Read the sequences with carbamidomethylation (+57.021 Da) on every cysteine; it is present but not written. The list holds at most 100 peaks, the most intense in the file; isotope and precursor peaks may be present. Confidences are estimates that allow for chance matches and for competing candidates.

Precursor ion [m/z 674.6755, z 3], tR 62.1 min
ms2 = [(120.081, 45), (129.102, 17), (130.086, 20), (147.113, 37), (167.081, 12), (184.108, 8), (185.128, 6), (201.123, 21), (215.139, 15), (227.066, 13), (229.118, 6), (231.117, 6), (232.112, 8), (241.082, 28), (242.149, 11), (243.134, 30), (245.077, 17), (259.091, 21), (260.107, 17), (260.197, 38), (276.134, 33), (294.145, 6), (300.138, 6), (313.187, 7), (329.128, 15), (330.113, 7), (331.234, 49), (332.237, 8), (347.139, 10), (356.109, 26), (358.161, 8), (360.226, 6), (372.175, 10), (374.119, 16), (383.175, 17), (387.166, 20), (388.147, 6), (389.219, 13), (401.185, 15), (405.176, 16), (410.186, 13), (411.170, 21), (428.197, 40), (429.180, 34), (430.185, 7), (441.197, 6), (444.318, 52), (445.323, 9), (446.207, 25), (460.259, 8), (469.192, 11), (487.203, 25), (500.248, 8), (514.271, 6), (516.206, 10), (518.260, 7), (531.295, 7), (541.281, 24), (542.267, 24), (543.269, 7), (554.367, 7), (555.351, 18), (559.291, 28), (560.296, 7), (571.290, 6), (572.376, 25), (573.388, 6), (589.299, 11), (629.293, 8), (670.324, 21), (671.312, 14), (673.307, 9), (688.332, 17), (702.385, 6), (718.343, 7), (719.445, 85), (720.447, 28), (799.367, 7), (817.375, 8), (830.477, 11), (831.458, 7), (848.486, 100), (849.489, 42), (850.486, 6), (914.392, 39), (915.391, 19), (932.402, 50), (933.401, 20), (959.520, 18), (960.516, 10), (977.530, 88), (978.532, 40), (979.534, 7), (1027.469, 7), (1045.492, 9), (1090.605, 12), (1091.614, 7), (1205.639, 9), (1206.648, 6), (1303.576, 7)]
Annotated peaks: y1 at 147.113 | y2 at 260.197 | y3 at 331.234 | y4 at 444.318 | y5 at 572.376 | y6 at 719.445 | y6²⁺ at 360.226 | y7 at 848.486 | y8 at 977.530 | y9 at 1090.605 | y10 at 1205.639 | b2 at 260.107 | b3 at 347.139 | b4 at 446.207 | b5 at 559.291 | b6 at 688.332 | b7 at 817.375 | b8 at 932.402 | b9 at 1045.492 | b11 at 1303.576 | y1-H2O at 129.102 | y1-NH3 at 130.086 | y5-NH3 at 555.351 | y7-H2O at 830.477 | y7-NH3 at 831.458 | y8-H2O at 959.520 | b3-H2O at 329.128 | b3-NH3 at 330.113 | b4-H2O at 428.197 | b4-NH3 at 429.180 | b5-H2O at 541.281 | b5-NH3 at 542.267 | b6-H2O at 670.324 | b6-NH3 at 671.312 | b7-H2O at 799.367 | b8-H2O at 914.392 | b9-H2O at 1027.469 | a2 at 232.112 | a5 at 531.295 | int LA at 185.128 | int DL-CO at 201.123 | int IE-CO at 215.139 | int ED-H2O at 227.066 | int DL at 229.118 | int EE-H2O at 241.082 | int QL at 242.149 | int IE at 243.134 | int ED at 245.077 | int EE at 259.091 | int FQ at 276.134 | int QLA at 313.187 | int EED-H2O at 356.109 | int EDL at 358.161 | int IEE at 372.175 | int EED at 374.119 | int EFQ-H2O at 387.166 | int FQL at 389.219 | int EFQ at 405.176 | int FQLA at 460.259 | int IEED at 487.203 | int EFQL at 518.260 | imm(F) at 120.081 | y3+i at 332.237 | b4-NH3+i at 430.185 | y4+i at 445.323 | b5-NH3+i at 543.269 | b5+i at 560.296 | y6+i at 720.447 | y7+i at 849.489 | y7+2i at 850.486 | b8-H2O+i at 915.391 | b8+i at 933.401 | y8-H2O+i at 960.516 | y8+i at 978.532 | y8+2i at 979.534 | y9+i at 1091.614 | y10+i at 1206.648
Putative peptide: QMSVIEEDLEEFQLALK
Est. probability: 99%
Molecular formula: C89H144N20O31S
Precursor error: +1.0 ppm
Matched intensity: 89%
From protein: N-terminal EF-hand calcium-binding protein 1 (NECAB1, Q8N987)
Species: Homo sapiens
Observed mass: 2021.005 Da
Residues the ladder does not order: Q1-M2

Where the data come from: The sample originates from Homo sapiens. Digestion was done with trypsin. The technique used to fragment the peptides was HCD.